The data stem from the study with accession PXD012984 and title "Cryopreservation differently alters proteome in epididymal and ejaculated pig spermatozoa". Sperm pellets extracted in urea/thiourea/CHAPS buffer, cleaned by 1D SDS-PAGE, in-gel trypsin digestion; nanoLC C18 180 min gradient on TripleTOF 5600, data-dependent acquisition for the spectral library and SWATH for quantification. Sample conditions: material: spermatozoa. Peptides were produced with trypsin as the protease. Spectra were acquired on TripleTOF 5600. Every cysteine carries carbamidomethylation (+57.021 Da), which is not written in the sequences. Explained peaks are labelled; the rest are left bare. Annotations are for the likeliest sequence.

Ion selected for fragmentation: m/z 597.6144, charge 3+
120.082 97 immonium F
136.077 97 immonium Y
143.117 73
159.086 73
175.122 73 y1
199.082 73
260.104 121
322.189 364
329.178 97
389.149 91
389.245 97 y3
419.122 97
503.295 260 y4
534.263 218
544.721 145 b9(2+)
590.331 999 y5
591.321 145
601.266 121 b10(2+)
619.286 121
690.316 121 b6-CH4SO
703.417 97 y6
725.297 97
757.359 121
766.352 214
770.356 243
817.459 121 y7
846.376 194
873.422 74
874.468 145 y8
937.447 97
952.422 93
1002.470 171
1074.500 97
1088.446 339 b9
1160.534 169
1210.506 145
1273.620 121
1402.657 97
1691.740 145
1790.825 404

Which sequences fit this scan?
#1 FM[Oxidation]EKDSYGNISNTLR (0.99)

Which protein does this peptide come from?
EF-hand domain-containing family member C2 (EFHC2, A0A8D1ERK9), residues 421 to 435 (not unique: other genes encoding it, 5).

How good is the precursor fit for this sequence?
Calculation gives m/z 597.6174, hence an error of -5.1 ppm.